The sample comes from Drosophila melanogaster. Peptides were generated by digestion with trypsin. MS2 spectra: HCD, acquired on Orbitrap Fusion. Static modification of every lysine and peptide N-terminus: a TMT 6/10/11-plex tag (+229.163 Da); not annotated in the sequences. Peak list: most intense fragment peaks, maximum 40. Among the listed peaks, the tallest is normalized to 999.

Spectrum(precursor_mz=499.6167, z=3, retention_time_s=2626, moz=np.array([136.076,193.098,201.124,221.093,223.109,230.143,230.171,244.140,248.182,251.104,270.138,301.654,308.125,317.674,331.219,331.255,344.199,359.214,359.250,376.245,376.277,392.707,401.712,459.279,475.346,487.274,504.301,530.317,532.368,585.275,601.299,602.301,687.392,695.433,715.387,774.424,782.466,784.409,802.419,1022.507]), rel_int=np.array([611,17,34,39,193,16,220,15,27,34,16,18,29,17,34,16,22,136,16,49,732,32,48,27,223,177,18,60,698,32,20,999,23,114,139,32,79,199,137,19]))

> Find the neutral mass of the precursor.
The calculation (m/z − 1.00728) × 3 returns 1495.828 Da.

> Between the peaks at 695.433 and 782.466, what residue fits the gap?
Delta = 87.033; match: serine (S) (residue mass 87.032).

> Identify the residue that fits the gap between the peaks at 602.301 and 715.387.
Observed difference: 113.086. Matching residue: leucine or isoleucine (L/I). Residue mass: 113.084.

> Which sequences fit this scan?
{"EQDISYGVK": 0.99}

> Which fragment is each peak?
Imm-Y	136.076
int YG-CO	193.098
int IS	201.124
int YG	221.093
int SY-CO	223.109
cleaved tag	230.171
int SY	251.104
int SYG	308.125
a1	331.219
b1	359.214
y1-NH3	359.250
y1	376.277
a2	459.279
y2	475.346
b2	487.274
y3	532.368
b3-NH3	585.275
b3	602.301
a4	687.392
y4	695.433
b4	715.387
a5	774.424
y5	782.466
b5-H2O	784.409
b5	802.419
b7	1022.507

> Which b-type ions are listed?
b1, b2, b3, b4, b5 and b7.

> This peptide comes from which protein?
Protein Obscurin (Obsc, A8DYP0), residues 2978 to 2986.